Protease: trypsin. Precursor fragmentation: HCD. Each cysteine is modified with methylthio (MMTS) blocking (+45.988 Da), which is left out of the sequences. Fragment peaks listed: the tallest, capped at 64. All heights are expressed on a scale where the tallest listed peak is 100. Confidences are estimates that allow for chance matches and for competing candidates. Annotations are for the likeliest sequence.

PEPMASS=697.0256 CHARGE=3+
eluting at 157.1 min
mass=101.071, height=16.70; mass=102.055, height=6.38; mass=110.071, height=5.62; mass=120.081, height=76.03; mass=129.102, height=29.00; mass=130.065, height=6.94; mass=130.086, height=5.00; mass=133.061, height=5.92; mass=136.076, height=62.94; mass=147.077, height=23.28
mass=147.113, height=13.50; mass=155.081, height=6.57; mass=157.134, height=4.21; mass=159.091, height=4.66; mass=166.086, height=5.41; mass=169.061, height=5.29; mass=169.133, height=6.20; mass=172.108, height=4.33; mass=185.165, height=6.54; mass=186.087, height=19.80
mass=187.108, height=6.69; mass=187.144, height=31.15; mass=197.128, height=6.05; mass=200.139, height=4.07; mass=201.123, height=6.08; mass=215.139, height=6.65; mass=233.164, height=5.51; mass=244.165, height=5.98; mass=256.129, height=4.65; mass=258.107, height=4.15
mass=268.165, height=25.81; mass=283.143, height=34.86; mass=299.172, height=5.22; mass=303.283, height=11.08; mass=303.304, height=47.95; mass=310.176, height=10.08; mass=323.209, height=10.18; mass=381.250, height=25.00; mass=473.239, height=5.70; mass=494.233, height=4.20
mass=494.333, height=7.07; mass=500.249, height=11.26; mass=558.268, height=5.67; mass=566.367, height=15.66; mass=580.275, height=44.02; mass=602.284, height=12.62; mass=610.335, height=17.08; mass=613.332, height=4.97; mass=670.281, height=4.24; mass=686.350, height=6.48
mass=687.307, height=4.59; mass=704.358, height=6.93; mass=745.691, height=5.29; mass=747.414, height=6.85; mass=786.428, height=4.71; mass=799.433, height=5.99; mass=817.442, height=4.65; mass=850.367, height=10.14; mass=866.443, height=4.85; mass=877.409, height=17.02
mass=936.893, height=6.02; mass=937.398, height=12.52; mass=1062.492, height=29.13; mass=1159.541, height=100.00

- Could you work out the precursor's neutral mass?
  M = (m/z − 1.00728) × 3 = 2088.055 Da.

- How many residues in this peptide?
  Number of residues: 18.

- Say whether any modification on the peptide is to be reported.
  No, none to report.

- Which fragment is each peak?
  y1	147.113
y2	310.176
y3	473.239
y4	602.284
y6	877.409
y8	1062.492
y9	1159.541
y9^2	580.275
b2	187.108
b7	704.358
b8	817.442
y1-H2O	129.102
y1-NH3	130.086
y2-NH3^2	147.077
y7-H2O^2	494.233
b3-H2O	256.129
b7-H2O	686.350
b8-H2O	799.433
internal-PG	155.081
internal-PV-CO	169.133
internal-GQ	186.087
internal-PV	197.128
internal-QE	258.107
internal-PVA	268.165
internal-PGQ	283.143
internal-PVAL	381.250
internal-PVALI	494.333
internal-PGQFQ	558.268
internal-PGQFQE	687.307
imm Q	101.071
imm E	102.055
imm F	120.081
imm Y	136.076

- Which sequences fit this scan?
  VSSYPVALIPGQFQEYYK
ID confidence: 0.99

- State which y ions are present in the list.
  y1, y2, y3, y4, y6, y8 and y9.

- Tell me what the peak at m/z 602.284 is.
  m/z: 602.284 | Ion: y4 | Description: the last 4 residues (EYYK), charge 1+

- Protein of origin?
  PHD finger protein 10 (Phf10, Q9D8M7), residues 249 to 266.

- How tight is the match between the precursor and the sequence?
  A theoretical m/z of 697.0262 puts the error at -0.9 ppm.